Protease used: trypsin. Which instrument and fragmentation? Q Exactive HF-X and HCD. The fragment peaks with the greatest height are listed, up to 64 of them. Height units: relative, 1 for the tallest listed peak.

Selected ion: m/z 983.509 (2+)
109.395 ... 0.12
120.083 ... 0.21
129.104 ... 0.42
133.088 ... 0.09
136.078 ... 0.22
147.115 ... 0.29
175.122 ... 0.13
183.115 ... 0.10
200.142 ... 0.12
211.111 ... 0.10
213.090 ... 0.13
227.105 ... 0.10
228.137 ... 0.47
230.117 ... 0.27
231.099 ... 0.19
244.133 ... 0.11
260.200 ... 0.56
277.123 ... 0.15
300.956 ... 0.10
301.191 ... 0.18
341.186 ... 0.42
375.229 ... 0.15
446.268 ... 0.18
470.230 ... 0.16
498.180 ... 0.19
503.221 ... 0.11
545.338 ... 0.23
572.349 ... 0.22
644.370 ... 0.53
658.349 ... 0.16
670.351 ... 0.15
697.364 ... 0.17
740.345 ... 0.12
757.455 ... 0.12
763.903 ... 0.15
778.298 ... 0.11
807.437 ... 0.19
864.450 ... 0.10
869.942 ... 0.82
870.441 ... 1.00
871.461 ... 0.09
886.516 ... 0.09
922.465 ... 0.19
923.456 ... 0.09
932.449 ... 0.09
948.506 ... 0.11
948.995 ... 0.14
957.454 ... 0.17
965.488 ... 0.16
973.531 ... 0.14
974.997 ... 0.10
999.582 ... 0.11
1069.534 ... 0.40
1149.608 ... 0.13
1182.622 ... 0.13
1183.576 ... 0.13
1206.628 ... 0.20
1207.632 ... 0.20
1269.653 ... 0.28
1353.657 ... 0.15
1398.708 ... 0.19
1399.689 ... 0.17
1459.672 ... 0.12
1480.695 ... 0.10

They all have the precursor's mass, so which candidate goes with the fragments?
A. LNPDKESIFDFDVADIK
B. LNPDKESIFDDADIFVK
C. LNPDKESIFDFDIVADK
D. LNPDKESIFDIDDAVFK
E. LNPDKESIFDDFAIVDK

A, sequence LNPDKESIFDFDVADIK. Matching b and y ions: 14 for A, 10 for B, 11 for C, 10 for D and 11 for E.

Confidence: 0.99
Marked peaks:
  870.441 y15++ M+1
  869.942 y15++
  260.200 y2
  228.137 b2
  129.104 y1-H2O
  341.186 int. PDK
  1069.534 y9
  147.115 y1
  1269.653 y11
  545.338 y5
  120.083 F immonium
  922.465 y8
  807.437 y7
  1398.708 y12
  446.268 y4
  697.364 b6
  470.230 int. PDKE
  375.229 y3
  763.903 y13++
  670.351 int. PDKESI
  1182.622 y10
  200.142 a2
  974.997 precursor-NH3++
  211.111 b2-NH3